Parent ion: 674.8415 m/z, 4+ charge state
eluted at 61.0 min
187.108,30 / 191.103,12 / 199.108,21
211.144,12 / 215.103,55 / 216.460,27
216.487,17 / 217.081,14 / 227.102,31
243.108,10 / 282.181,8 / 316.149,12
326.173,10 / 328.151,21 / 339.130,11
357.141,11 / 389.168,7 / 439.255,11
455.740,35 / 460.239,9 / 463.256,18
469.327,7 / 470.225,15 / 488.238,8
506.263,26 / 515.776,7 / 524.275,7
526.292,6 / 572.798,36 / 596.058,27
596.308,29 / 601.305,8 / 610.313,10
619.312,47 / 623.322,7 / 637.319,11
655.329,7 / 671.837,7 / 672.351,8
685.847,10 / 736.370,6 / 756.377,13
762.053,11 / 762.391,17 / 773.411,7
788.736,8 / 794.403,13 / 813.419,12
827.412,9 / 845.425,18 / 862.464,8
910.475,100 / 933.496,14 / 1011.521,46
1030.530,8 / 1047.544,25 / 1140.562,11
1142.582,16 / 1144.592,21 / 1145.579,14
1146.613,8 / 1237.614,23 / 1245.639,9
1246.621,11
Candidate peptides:
- VDTPPNFRSIFANPETPAERITSH (probable, 90%)
PTMs: none | Error: +0.5 ppm | Cleavages seen: 9 of 23 | Protein match: Myofilin (HERILL_LOCUS15006, A0A7R8V4S6) | Protein positions: 53-76
Peak assignments:
a2	187.108
internal TP	199.108
b2	215.103
internal DT	217.081
internal PE	227.102
y2	243.108
b3	316.149
internal PET	328.151
y8(2+)	455.740
y9(2+)	506.263
y21(4+)	596.058
y5-NH3	596.308
y11(2+)	619.312
y20(3+)	762.053
y20(3+) iso1	762.391
y21(3+)	794.403
y7	813.419
y8	910.475
y9	1011.521
y10	1140.562
y20(2+)	1142.582
y11	1237.614

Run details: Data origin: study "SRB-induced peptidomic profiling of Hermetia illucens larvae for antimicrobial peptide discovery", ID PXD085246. This sample is of Hermetia illucens origin. Recorded for this sample: material: whole larvae; time: fifth-instar larvae, 24 h after challenge; treatment: untreated control; extract: 8 M urea lysate, ultrafiltration filtrate (peptides). Protease digestion: not performed. Mass spectrometer: Q Exactive HF-X. Fragmentation method: HCD.